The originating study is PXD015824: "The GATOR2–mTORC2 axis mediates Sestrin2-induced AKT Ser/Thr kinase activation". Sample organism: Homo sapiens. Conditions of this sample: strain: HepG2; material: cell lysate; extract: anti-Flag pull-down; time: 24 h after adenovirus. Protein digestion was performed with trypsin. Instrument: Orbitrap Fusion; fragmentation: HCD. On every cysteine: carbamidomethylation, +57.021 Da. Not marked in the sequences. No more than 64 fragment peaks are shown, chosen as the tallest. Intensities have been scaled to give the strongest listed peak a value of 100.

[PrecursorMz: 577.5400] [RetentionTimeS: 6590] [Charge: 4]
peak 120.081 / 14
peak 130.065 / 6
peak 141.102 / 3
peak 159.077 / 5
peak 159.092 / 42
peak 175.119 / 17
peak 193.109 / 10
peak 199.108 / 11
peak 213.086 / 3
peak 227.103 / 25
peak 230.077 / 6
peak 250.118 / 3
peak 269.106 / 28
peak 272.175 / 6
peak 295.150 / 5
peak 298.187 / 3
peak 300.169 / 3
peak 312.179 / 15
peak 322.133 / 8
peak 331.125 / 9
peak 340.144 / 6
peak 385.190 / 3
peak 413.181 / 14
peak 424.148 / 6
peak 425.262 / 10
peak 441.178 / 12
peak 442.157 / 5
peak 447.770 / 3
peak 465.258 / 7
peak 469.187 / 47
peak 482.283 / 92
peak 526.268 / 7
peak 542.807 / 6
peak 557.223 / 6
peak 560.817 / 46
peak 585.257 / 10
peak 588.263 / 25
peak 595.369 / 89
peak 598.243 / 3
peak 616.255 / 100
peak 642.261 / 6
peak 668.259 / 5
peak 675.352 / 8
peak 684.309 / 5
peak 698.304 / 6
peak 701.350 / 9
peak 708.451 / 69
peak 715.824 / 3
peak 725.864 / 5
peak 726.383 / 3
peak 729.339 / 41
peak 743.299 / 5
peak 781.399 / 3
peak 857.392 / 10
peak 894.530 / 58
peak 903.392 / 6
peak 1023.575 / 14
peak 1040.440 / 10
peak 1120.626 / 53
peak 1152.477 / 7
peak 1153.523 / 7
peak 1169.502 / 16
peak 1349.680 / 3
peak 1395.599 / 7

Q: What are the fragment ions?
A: 120.081: imm. F, 159.077: internal TG, 159.092: imm. W, 175.119: y1, 199.108: internal PE-CO, 213.086: internal DP, 227.103: internal PE, 230.077: internal GGD, 269.106: b2, 272.175: internal WL-CO, 295.150: y2-NH3, 298.187: y5^2, 300.169: internal WL, 312.179: y2, 322.133: b3-H2O, 331.125: internal TGGD, 340.144: b3, 413.181: internal PEW, 425.262: y3, 447.770: y7^2, 465.258: y4-NH3, 469.187: b4, 482.283: y4, 526.268: internal PEWL, 560.817: y9^2, 585.257: b11-H2O^2, 588.263: a5, 595.369: y5, 598.243: b5-H2O, 616.255: b5, 675.352: y12^2, 698.304: b13-H2O^2, 708.451: y6, 729.339: b6, 781.399: y14-NH3^2, 857.392: b7, 894.530: y7, 1023.575: y8, 1120.626: y9, 1169.502: b11-H2O, 1395.599: b13-H2O

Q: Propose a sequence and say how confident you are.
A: HMAEFLQTGGDPEWLLGLHR
Chance of being right: 99%
Next best: none found

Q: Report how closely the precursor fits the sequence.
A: +1.8 ppm, based on a calculated m/z of 577.5389.

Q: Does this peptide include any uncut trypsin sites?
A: It has none.

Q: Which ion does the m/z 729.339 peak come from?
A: The signal at m/z 729.339 corresponds to b6, namely the first 6 residues (HMAEFL), charge 1+.